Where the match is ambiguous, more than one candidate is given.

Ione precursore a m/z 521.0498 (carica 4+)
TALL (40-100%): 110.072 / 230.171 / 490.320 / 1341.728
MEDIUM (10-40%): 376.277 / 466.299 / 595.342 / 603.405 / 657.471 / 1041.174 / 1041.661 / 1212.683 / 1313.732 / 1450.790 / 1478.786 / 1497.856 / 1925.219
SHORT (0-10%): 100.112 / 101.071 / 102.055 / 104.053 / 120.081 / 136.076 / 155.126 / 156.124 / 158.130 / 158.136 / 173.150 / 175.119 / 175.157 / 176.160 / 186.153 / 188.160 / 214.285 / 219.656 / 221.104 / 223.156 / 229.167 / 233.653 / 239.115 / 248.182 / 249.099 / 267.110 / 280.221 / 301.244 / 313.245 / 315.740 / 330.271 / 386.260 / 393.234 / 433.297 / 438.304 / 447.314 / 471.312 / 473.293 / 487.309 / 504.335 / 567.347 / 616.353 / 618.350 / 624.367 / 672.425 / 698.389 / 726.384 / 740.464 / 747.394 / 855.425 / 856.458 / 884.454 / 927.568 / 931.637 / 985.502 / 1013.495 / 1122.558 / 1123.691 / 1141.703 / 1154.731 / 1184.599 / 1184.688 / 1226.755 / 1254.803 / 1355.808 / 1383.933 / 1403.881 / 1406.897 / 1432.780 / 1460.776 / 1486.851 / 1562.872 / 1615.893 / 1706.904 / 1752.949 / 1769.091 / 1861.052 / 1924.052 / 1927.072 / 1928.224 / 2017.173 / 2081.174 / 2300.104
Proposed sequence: [+229.1629]-VHEMEK[+229.1629]EHLNK[+229.1629], very strong, 99%
Monoisotopic mass: 2080.1708 Da | Error: -0.3 ppm | From protein: Kinesin-1 heavy chain (KIF5B, P33176) | Protein positions: 680-690 | Observed mass: 2080.170 Da | Order taken from the database: none
What each peak is:
102.055  imm E
104.053  imm M
110.072  imm H
230.171  whole tag
233.653  b2 2+
239.115  internal HE-CO
249.099  internal HE-H2O
267.110  internal HE
301.244  a1
376.277  y1
438.304  a2
466.299  b2
473.293  y2-NH3
487.309  internal EK[+229.1629]
490.320  y2
567.347  a3
595.342  b3
603.405  y3
616.353  internal EK[+229.1629]E
618.350  internal MEK[+229.1629]
624.367  internal K[+229.1629]EH
698.389  a4
726.384  b4
740.464  y4
747.394  internal EMEK[+229.1629]
855.425  b5
1184.688  a6
1212.683  b6
1226.755  y6
1313.732  a7
1341.728  b7
1355.808  y7
1450.790  a8
1460.776  b8-H2O
1478.786  b8
1486.851  y8
1615.893  y9
1752.949  y10
2081.174  parent

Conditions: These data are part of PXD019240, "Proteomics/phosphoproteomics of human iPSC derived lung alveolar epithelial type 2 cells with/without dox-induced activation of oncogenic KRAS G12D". Sample origin: Homo sapiens. Proteolytic enzyme: trypsin. MS instrument: Q Exactive HF-X. The software merged each recognised isotope cluster into one peak at charge 1.